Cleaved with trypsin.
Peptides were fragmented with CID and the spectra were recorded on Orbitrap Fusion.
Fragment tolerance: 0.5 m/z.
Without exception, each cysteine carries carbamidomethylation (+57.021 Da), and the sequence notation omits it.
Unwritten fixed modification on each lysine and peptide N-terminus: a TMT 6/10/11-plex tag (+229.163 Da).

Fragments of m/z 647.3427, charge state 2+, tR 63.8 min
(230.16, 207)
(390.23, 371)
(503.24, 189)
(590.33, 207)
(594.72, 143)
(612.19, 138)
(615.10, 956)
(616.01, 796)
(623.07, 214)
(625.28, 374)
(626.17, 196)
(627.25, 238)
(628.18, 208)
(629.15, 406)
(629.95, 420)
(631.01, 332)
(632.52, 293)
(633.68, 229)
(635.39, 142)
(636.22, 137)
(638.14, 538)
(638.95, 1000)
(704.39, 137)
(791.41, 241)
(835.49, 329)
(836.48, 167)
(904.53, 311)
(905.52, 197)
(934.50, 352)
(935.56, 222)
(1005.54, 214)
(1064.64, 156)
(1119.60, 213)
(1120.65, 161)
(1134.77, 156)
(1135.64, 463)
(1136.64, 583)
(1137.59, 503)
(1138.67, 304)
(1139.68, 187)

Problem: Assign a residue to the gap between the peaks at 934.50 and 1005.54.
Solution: Observed difference: 71.04. Matching residue: alanine (A). Residue mass: 71.04.

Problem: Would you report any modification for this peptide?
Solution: No reportable modification.

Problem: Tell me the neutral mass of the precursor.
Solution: 1292.671 Da, obtained as 2 × (m/z − 1.00728).

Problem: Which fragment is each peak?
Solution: 390.23 (b1); 503.24 (b2); 590.33 (b3); 638.14 (p-H2O++); 704.39 (y7); 791.41 (y8); 835.49 (b6); 836.48 (b6 isotope); 904.53 (y9); 905.52 (y9 isotope); 934.50 (b7); 935.56 (b7 isotope); 1005.54 (b8); 1119.60 (b9); 1120.65 (b9 isotope)

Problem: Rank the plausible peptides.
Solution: CLSSSAVANR
Reliability: secure

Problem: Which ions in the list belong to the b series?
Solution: b1, b2, b3, b6, b7, b8 and b9.

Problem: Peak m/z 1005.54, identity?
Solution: Peak at m/z 1005.54, assigned b8: the first 8 residues (CLSSSAVA), charge 1+.

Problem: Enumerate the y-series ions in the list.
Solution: y7, y8 and y9.

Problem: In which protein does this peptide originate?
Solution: Proteinase-activated receptor 1 (F2R, P25116), residues 296 to 305.